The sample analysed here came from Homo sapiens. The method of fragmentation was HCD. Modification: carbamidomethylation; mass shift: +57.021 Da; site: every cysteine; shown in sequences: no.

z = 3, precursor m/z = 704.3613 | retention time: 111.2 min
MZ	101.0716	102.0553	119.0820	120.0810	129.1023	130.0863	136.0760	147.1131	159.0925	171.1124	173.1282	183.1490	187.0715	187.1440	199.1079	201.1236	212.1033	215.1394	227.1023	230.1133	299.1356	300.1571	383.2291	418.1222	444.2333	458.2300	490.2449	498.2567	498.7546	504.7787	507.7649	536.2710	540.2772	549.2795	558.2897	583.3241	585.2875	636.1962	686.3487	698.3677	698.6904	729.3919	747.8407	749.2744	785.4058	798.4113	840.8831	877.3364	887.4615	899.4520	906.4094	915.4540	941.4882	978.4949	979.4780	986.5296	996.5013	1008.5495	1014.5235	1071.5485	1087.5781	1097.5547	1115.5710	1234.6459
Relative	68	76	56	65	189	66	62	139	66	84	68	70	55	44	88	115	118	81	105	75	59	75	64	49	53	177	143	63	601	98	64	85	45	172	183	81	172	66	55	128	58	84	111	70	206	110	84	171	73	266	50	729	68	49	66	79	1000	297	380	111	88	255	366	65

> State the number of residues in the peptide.
19 residues in total.

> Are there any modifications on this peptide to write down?
None.

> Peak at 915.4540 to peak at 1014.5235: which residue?
The interval measures 99.0695 and matches valine (V), residue mass 99.0684.

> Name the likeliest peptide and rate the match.
TQTRLEGEVTPNSLSTSYK
Conf.: confident

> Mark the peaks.
101.0716 immonium Q
102.0553 immonium E
129.1023 y1-H2O
130.0863 y1-NH3
136.0760 immonium Y
147.1131 y1
173.1282 internal VT-CO
187.0715 internal EG
199.1079 y3^2
201.1236 internal VT
212.1033 b2-H2O
230.1133 b2
299.1356 internal PNS
300.1571 internal LEG
458.2300 b8^2
490.2449 y9-NH3^2
498.2567 y4
498.7546 y9^2
507.7649 b9^2
540.2772 y10-H2O^2
549.2795 y10^2
558.2897 b10^2
583.3241 b5-NH3
585.2875 y5
698.3677 y6
698.6904 precursor-NH3^3
729.3919 b6
785.4058 y7
798.4113 b15-H2O^2
887.4615 a8
899.4520 y8
915.4540 b8
941.4882 y17^2
978.4949 y9-H2O
979.4780 y9-NH3
986.5296 a9
996.5013 y9
1014.5235 b9
1087.5781 a10
1097.5547 y10
1115.5710 b10

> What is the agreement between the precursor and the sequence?
Calculated m/z: 704.3587; error: +3.7 ppm.

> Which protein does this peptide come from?
Ankyrin repeat and KH domain-containing protein 1 (ANKHD1, Q8IWZ3), residues 1644 to 1662.

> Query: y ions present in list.
y1, y3, y4, y5, y6, y7, y8, y9, y10 and y17.

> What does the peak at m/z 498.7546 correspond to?
The peak at m/z 498.7546 is the ion y9^2, which here means the last 9 residues (PNSLSTSYK), charge 2+.